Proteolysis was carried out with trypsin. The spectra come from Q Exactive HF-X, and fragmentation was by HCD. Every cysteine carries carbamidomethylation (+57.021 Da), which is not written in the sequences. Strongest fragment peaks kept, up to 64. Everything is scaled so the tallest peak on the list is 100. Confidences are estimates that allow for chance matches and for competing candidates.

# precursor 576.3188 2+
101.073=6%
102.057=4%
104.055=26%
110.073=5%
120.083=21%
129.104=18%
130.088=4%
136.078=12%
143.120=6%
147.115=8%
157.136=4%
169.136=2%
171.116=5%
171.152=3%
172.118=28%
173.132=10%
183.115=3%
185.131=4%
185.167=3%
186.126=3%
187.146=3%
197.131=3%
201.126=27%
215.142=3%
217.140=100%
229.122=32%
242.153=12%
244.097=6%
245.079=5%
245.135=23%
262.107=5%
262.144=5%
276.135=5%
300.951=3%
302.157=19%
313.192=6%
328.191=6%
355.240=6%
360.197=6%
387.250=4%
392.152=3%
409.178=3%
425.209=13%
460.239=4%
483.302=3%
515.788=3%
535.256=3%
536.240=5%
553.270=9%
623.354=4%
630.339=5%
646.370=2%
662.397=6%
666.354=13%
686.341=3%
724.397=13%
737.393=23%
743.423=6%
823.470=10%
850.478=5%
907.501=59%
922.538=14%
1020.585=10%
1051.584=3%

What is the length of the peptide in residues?
Number of residues: 10.

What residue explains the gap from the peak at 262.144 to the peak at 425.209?
Peak-to-peak difference 163.065; matches tyrosine (Y), residue mass 163.063.

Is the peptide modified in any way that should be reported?
Modifications to report: none.

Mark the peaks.
y1 +K 147.115, y2 +D 262.144, y3 +Y 425.209, y4 +Q 553.270, y5 +L 666.354, y6 +A 737.393, y7 +L 850.478, y8 +G 907.501, y9 +L 1020.585, b2 +ML 245.135, b3 +G 302.157, y1-H2O 129.104, y1-NH3 130.088, y4-H2O 535.256, y4-NH3 536.240, y6-H2O++ 360.197, a2 217.140, internal LG-CO 143.120, internal LA-CO 157.136, internal LG 171.116, internal LA 185.131, internal LQ 242.153, internal ALQ 313.192, internal LGLA 355.240, immonium Q 101.073, immonium M 104.055, immonium Y 136.078

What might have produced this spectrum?
MLGLALQYDK
Posterior probability: 0.99

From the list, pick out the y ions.
y1, y2, y3, y4, y5, y6, y7, y8 and y9.

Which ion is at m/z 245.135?
m/z 245.135 = b2; the first 2 residues (ML), charge 1+.

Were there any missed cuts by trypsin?
None present.

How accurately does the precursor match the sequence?
Taking 576.3101 as the calculated m/z, the error equals +15.1 ppm.